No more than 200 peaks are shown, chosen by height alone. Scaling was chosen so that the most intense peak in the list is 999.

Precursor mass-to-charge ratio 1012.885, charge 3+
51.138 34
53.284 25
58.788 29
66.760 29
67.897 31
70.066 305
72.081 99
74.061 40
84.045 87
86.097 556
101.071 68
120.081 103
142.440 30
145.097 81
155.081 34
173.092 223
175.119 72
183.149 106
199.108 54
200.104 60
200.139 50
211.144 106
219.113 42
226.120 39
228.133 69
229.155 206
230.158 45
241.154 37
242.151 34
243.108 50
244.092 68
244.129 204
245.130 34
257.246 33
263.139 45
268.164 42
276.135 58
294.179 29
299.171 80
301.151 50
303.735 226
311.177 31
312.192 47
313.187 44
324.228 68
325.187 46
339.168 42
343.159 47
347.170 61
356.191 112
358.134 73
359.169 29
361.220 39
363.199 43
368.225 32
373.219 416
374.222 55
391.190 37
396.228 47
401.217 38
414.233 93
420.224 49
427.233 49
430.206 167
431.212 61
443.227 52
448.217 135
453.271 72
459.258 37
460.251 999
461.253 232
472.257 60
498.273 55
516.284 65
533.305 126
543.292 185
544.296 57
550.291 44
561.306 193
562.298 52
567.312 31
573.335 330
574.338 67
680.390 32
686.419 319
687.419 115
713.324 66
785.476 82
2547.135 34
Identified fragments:
y4: 460.251
immonium L/I: 86.097
y3: 373.219
y5: 573.335
y6: 686.419
immonium P: 70.066
y4 isotope: 461.253
b2: 173.092
b3: 244.129
b6: 561.306
b6-H2O: 543.292
b5-H2O: 430.206
b5: 448.217
a6: 533.305
y6 isotope: 687.419
y3-NH3: 356.191
internal-LP-CO: 183.149
internal-LP: 211.144
immonium F: 120.081
immonium V: 72.081
immonium E-H2O: 84.045
a2: 145.097
internal-QAV: 299.171
internal-NDQ: 358.134
y1: 175.119
internal-PILE: 453.271
internal-NI: 228.133
internal-EN: 244.092
internal-LPI: 324.228
immonium Q: 101.071
y5 isotope: 574.338
b5-H2O isotope: 431.212
internal-AAFG: 347.170
internal-QA: 200.104
internal-AFG: 276.135
b6-H2O isotope: 544.296
y3 isotope: 374.222
internal-PT: 199.108
y4-NH3: 443.227
internal-NI-CO: 200.139
internal-QN: 243.108
internal-NIQA: 427.233
a5: 420.224
internal-NID: 343.159
internal-IQA: 313.187
internal-GLP: 268.164
internal-AF: 219.113
a1: 74.061
b3-H2O: 226.120
b2-H2O: 155.081
b3 isotope: 245.130
internal-IQ: 242.151
internal-PILEN: 567.312
ID: TAAFGLPILENIDLNDQNIQAVIISPTR
Estimated confidence: probable, 90%
Modifications: none; Monoisotopic mass: 3035.6291 Da; Intensity explained: 78%; Cleavages seen: 9 of 27; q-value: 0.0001; Neutral mass: 3035.633 Da; Residues the ladder does not order: T1-A2, F4-G5, P7-V22, P26-T27

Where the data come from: Sample origin: Fructobacillus tropaeoli. Conditions of this sample: strain: CRL 2034; material: cell-free extract; medium: MRSf; time: 24 h growth; extract: size-exclusion chromatography selenium peak fraction, trypsin digest. Digestion was done with trypsin. MS/MS on Q Exactive HF, fragmentation by HCD.